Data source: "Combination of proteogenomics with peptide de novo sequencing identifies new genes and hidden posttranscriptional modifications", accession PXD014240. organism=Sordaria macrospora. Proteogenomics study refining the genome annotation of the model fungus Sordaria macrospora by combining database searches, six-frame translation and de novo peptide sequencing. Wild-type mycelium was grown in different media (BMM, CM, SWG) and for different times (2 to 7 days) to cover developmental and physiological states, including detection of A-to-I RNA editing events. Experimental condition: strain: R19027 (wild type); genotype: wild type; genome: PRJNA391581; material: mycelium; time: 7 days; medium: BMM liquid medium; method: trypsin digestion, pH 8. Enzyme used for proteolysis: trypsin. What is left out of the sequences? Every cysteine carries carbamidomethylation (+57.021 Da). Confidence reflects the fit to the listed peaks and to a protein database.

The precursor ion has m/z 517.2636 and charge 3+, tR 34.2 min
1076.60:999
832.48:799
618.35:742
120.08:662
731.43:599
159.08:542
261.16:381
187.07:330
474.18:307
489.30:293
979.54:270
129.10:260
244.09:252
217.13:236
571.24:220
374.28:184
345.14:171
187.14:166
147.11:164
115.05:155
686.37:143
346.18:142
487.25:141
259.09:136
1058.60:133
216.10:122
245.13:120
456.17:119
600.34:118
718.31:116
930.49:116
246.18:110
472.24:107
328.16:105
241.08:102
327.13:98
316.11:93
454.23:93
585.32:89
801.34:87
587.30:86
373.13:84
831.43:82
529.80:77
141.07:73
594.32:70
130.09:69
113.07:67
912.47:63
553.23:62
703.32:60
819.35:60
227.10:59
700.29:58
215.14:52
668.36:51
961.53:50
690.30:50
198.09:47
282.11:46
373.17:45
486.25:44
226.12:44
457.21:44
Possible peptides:
1. TGGEEPFTIEDKVK - 0.99
Modifications: none | Elemental formula: C68H108N16O25 | Monoisotopic mass: 1548.7672 Da | Intensity explained: 86% | Backbone bonds with an ion: 12 of 13 | Species: Sordaria macrospora | Precursor neutral mass: 1548.769 Da | Residues the ladder does not order: T1-G2
Ion assignments: y9 at 1076.60, y7 at 832.48, y5 at 618.35, Imm-F at 120.08, y6 at 731.43, b2 at 159.08, internal-GE at 187.07, b5 at 474.18, y4 at 489.30, y8 at 979.54, y1-H2O at 129.10, internal-GGE at 244.09, internal-PF-CO at 217.13, b6 at 571.24, y3 at 374.28, b4 at 345.14, internal-TI-CO at 187.14, y1 at 147.11, internal-GG at 115.05, internal-PFT at 346.18, internal-EE at 259.09, y9-H2O at 1058.60, b3 at 216.10, internal-PF at 245.13, b5-H2O at 456.17, y5-H2O at 600.34, b7 at 718.31, y2 at 246.18, internal-EDKV at 472.24, internal-PFT-H2O at 328.16, internal-EE-H2O at 241.08, b4-H2O at 327.13, internal-GEE at 316.11, b8-H2O at 801.34, y9-H2O++ at 529.80, b2-H2O at 141.07, y10-H2O++ at 594.32, y1-NH3 at 130.09, b6-H2O at 553.23, internal-PFTIED at 703.32, b8 at 819.35, internal-EP at 227.10, b7-H2O at 700.29, internal-TI at 215.14, y8-H2O at 961.53, b3-H2O at 198.09, internal-EDK at 373.17, internal-IEDK at 486.25